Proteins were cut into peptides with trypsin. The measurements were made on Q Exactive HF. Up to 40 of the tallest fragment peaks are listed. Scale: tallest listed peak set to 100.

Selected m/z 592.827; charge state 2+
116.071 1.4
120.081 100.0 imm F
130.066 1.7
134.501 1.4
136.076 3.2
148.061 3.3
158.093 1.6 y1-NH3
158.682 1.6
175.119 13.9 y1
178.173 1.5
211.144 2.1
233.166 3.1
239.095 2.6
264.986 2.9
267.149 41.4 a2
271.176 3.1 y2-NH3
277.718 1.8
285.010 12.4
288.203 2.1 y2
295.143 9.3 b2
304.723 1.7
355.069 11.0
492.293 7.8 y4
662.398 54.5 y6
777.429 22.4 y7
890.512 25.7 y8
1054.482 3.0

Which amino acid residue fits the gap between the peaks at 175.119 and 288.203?
The residue mass of leucine or isoleucine (L/I) is 113.084, which matches the gap of 113.084.

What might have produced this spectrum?
FFLDGLGFLR - 0.99

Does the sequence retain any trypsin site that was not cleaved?
No site was missed.